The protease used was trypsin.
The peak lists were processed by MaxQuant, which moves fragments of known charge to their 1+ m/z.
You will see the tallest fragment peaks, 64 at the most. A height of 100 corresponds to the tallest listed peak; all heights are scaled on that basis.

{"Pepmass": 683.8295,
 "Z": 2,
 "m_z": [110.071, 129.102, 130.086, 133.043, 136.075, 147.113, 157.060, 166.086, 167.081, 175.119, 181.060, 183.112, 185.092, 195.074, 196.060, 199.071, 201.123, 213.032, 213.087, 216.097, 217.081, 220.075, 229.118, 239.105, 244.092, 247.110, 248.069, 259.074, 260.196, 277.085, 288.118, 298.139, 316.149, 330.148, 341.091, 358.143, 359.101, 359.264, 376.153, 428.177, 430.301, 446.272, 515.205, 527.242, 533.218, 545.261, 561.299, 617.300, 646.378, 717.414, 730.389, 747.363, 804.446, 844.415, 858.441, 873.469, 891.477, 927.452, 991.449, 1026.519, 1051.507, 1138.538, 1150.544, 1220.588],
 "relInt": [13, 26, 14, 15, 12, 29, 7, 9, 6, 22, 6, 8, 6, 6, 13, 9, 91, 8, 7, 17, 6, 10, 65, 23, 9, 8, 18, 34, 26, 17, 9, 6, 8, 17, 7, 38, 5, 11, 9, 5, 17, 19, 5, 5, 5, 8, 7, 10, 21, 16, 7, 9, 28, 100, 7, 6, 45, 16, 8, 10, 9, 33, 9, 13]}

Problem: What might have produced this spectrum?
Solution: VESC[Carbamidomethyl]SSASEAVLK
Match probability: 99%

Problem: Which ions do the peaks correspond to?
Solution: 201.123 -> a2 | 229.118 -> b2 | 891.477 -> y9 | 1138.538 -> y11 | 147.113 -> y1 | 804.446 -> y8 | 129.102 -> y1-H2O | 260.196 -> y2 | 646.378 -> y6 | 430.301 -> y4 | 717.414 -> y7 | 133.043 -> immonium C(cam) | 130.086 -> y1-NH3 | 359.264 -> y3 | 288.118 -> internal ASE | 1051.507 -> y10 | 316.149 -> b3 | 298.139 -> b3-H2O | 873.469 -> y9-H2O

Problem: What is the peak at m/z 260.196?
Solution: The m/z 260.196 peak is y2, meaning the last 2 residues (LK), charge 1+.

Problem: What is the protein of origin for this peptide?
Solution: Poly [ADP-ribose] polymerase (LOC118261863, A0A9R0CTH1, Spodoptera frugiperda), residues 590 to 602.

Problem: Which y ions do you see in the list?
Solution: y1, y2, y3, y4, y6, y7, y8, y9, y10 and y11.